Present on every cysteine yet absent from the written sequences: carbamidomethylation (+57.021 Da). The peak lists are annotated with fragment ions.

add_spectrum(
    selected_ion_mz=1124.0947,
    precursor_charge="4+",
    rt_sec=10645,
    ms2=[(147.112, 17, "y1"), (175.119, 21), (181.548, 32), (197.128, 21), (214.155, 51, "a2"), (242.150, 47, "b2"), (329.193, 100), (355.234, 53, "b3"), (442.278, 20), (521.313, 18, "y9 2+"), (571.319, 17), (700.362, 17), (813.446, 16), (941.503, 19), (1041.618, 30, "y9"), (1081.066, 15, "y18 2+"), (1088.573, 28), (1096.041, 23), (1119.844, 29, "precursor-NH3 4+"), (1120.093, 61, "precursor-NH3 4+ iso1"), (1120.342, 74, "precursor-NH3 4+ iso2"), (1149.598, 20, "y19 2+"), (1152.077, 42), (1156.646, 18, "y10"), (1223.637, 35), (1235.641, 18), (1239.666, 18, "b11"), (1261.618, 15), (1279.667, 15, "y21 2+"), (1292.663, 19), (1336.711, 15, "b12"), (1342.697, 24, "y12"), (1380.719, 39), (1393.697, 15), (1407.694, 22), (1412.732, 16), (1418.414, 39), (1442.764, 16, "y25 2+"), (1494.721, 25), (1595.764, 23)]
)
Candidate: QLLLTADDRVNPCIGGVILFHETLYQK[Propionyl]ADDGRPFPQVIK, probability 0.40
Observed mass: 4492.350 Da

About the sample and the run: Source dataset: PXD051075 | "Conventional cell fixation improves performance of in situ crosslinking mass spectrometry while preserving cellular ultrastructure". Species in the dataset: Escherichia coli and Homo sapiens. Digestion was done with trypsin. Acquired on Orbitrap Eclipse with HCD.